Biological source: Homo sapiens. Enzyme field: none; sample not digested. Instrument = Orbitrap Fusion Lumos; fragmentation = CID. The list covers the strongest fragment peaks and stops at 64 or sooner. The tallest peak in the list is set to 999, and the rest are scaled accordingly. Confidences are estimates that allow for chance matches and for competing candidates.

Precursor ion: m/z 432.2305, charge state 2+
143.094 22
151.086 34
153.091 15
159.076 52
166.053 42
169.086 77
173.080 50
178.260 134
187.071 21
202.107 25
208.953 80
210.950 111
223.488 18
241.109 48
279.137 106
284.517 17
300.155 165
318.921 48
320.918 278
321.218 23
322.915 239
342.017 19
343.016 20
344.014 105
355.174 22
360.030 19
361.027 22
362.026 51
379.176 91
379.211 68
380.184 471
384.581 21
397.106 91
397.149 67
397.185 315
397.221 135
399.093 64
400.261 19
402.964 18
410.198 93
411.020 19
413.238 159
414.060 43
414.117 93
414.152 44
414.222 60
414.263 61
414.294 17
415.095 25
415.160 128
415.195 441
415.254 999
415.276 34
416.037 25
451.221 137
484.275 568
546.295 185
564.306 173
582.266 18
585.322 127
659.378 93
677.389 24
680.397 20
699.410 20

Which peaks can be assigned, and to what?
ion	m/z
a2	159.08
y1	166.05
b2	187.07
y2	279.14
b3	300.16
y3	380.18
b4	413.24
y4	451.22
b5	484.28
y5-H2O	546.30
y5	564.31
b6	585.32
y6-H2O	659.38
y6	677.39
b7-H2O	680.40

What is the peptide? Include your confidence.
DAILATLM(ox)
Reliability: 0.99